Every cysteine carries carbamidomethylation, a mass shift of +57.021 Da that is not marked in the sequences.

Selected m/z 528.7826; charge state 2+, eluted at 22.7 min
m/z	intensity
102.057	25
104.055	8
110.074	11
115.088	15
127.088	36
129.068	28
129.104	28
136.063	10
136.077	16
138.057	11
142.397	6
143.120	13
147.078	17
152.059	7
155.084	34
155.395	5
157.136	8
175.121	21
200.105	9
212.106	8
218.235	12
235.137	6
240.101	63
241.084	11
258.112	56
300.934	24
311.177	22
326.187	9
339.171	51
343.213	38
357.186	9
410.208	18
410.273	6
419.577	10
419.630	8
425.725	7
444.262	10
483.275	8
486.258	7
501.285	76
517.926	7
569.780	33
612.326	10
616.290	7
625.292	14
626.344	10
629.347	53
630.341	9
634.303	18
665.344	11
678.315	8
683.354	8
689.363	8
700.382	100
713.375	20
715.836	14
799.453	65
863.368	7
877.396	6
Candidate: EQVAQGTPAR - 99%
Molecular formula: C43H73N15O16; Precursor error: +13.9 ppm; Intensity explained: 53%; Backbone bonds with an ion: 7 of 9; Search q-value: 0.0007; Source protein: Protein translocase subunit SecA (secA, A0A2R7ZY25); Taxon: Carnobacterium divergens; Order not shown by the fragments: E1-Q2, P8-A9
What each peak is: 700.382 [y7], 501.285 [y5], 799.453 [y8], 240.101 [b2-H2O], 258.112 [b2], 629.347 [y6], 339.171 [b3-H2O], 343.213 [y3], 102.057 [a1], 175.121 [y1], 410.208 [b4-H2O], 241.084 [b2-NH3], 444.262 [y4], 326.187 [y3-NH3], 200.105 [internal AQ], 683.354 [y7-NH3], 483.275 [y5-H2O]

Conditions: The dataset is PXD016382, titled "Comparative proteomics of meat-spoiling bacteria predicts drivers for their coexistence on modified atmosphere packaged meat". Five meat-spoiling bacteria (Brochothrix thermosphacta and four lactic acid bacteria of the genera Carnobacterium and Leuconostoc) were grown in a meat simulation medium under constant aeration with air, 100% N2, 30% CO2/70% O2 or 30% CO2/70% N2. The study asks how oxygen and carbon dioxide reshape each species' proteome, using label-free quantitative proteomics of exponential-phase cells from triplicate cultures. Recorded for this sample: material: bacterial cells; medium: meat simulation medium; time: exponential growth phase. Proteins were subjected to digestion with trypsin. Peptides were fragmented with HCD and the spectra were recorded on Q Exactive HF-X.